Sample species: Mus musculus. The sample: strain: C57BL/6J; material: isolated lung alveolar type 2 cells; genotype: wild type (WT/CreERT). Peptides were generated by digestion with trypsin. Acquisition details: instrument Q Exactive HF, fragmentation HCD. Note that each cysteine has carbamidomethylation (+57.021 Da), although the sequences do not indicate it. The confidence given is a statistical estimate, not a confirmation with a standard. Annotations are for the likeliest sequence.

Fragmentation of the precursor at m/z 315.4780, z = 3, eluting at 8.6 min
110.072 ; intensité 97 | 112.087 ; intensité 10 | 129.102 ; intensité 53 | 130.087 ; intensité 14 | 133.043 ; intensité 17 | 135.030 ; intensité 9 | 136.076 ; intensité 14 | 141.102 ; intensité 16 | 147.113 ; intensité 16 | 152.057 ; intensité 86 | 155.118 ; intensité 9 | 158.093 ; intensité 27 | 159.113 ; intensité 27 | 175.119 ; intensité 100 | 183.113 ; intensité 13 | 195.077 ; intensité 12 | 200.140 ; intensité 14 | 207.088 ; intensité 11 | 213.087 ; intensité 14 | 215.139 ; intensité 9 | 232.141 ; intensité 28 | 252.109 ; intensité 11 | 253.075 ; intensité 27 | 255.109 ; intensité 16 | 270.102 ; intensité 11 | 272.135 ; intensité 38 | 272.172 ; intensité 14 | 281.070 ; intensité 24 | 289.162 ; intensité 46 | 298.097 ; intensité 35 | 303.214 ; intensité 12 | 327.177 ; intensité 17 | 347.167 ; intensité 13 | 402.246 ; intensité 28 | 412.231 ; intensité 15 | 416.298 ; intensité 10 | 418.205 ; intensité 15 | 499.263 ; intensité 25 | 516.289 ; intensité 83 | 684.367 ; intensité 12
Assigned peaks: 110.072 Imm-H, 112.087 Imm-R-NH3, 133.043 Imm-C(cam), 158.093 y1-NH3, 175.119 y1, 252.109 int. HN, 270.102 int. CH-CO, 272.135 y2-NH3, 289.162 y2, 298.097 int. CH, 327.177 y5++, 402.246 y3, 499.263 y4-NH3, 516.289 y4
Proposed sequence: MCHNINR (prob. 99%)
Mods: only the fixed ones; Precursor mass error: +0.6 ppm; Share of listed intensity explained: 52%; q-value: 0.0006; Source protein: GMP synthase [glutamine-hydrolyzing] (Gmps, Q3THK7); Residues: 553-559; Species: Mus musculus; Residues the ladder does not order: M1-C2